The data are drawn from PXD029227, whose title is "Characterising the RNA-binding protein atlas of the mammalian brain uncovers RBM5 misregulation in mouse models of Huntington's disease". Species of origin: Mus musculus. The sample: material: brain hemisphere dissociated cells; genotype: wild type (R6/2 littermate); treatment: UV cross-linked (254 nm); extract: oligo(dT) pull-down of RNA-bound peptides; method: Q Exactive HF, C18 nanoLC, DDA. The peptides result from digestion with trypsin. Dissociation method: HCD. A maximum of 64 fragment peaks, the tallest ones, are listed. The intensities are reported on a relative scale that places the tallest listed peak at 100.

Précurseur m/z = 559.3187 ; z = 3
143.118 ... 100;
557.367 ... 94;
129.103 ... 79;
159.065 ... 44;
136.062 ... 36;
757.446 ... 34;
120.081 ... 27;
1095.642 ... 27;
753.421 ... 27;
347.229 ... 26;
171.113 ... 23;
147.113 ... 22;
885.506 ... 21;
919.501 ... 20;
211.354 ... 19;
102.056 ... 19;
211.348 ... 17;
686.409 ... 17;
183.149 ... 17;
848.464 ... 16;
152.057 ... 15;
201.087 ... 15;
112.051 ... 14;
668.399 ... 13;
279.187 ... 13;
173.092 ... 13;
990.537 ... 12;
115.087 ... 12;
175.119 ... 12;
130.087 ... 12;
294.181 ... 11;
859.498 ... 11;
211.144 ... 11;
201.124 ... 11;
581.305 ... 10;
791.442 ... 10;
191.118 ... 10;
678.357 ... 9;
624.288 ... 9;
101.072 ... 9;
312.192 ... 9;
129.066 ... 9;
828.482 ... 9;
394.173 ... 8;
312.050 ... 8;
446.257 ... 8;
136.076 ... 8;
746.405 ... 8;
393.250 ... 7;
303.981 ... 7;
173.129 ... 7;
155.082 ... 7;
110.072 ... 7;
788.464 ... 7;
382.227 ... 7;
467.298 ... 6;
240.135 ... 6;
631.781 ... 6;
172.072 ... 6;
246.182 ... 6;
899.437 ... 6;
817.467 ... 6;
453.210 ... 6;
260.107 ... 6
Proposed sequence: GLN[Ammonia-loss]GQKPLGAAEPITVK (possible, 45%); GLNGQ[Ammonia-loss]KPLGAAEPITVK (unlikely, 30%); something else (unlikely, 25%)
Positional isomers that this scan does not fully resolve.
Observed mass: 1674.934 Da
What each peak is, taking the likeliest candidate:
imm Q	101.072
imm E	102.056
int(GA)	129.066
y1-18	129.103
y1-17	130.087
a2	143.118
y1	147.113
b2	171.113
int(AE-28)	173.092
int(TV-28)	173.129
int(PL-28)	183.149
int(AE)	201.087
int(TV)	201.124
int(PL)	211.144
a3	240.135
y2	246.182
y5^2	279.187
int(PIT-18)	294.181
int(PIT)	312.192
y3	347.229
b5	453.210
int(QKPL)	467.298
y5	557.367
b6	581.305
y6-18	668.399
b7	678.357
y6	686.409
y15^2	753.421
y7	757.446
b8	791.442
y8	828.482
b9	848.464
y9	885.506
b10	919.501
b11	990.537
y11	1095.642